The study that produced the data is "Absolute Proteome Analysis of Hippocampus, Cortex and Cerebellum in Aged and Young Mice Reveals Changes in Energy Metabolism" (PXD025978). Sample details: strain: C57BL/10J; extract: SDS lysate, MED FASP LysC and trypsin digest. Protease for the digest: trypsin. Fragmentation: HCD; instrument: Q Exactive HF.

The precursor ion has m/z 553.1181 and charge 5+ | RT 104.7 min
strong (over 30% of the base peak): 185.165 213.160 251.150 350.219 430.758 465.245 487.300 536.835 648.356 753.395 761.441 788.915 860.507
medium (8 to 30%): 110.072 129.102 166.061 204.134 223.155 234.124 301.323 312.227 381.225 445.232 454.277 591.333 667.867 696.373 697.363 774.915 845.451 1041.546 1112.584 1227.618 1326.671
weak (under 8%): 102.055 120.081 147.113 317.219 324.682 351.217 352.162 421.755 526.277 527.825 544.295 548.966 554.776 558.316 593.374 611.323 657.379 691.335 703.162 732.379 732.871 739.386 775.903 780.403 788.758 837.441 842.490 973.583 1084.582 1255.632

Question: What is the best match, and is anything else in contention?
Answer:
1. LHVDPENFRLLGNAIVIVLGHHLGK: 99%

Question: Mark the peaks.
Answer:
* 102.055 = E immonium
* 110.072 = H immonium
* 120.081 = F immonium
* 129.102 = y1-H2O+
* 147.113 = y1+
* 185.165 = IV-CO internal
* 204.134 = y2+
* 213.160 = IV internal
* 223.155 = a2+
* 251.150 = b2+
* 312.227 = VIV internal
* 317.219 = y3+
* 324.682 = y6++
* 350.219 = b3+
* 352.162 = HVD internal
* 381.225 = y7++
* 430.758 = y8++
* 445.232 = LGHH internal
* 454.277 = y4+
* 465.245 = b4+
* 487.300 = y9++
* 526.277 = b14+++
* 536.835 = y10++
* 554.776 = b9++
* 591.333 = y5+
* 593.374 = y11++
* 611.323 = b10++
* 648.356 = y6+
* 667.867 = b11++
* 691.335 = b6+
* 696.373 = b12++
* 753.395 = b13++
* 761.441 = y7+
* 780.403 = b14-NH3++
* 788.915 = b14++
* 845.451 = b15++
* 860.507 = y8+

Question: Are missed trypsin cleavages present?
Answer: The enzyme failed to cut after R9, giving a count of 1.

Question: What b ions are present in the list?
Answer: b2, b3, b4, b6, b9, b10, b11, b12, b13, b14 and b15.

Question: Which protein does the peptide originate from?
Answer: Hemoglobin subunit beta-2 (Hbb-b2, P02089), residues 97 to 121 (shared; other genes: 1).